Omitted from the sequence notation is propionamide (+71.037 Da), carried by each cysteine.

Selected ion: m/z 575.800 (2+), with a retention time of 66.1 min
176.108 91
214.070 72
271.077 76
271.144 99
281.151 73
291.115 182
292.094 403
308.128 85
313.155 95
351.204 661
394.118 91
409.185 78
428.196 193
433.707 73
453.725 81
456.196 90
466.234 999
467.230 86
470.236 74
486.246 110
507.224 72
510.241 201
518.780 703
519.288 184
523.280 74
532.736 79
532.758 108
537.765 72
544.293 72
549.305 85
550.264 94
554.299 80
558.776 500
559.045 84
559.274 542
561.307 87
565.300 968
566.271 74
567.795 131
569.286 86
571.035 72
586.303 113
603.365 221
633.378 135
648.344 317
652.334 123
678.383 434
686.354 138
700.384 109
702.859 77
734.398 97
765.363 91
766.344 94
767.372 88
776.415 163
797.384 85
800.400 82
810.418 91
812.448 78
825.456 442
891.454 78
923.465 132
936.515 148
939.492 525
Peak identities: 466.234: y4, 565.300: y5, 518.780: y9^2, 351.204: y3, 939.492: y8, 825.456: y7, 678.383: y6, 686.354: int PNFLVD, 586.303: b5, 456.196: b4-NH3, 800.400: b7
Sequence: NPNFLVDFGK, very high, 99%
Formula: C54H79N13O15
Intensity explained: 43%
Cleavages seen: 7 of 9
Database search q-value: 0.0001
Organism: Homo sapiens
Observed mass: 1149.585 Da
Peptide ends: one end was not made by the enzyme
Residues the ladder does not order: F8-K10

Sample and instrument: The sample comes from Homo sapiens. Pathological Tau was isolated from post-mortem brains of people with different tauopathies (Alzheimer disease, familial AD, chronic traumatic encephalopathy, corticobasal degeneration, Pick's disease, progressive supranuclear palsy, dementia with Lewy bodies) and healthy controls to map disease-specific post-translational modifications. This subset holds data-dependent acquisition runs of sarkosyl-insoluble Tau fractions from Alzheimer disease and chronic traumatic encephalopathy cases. Experimental condition: material: cerebral cortex; clinical group: Alzheimer disease; extract: sarkosyl-insoluble fraction. The proteins had been digested by trypsin. Instrument used: timsTOF Pro.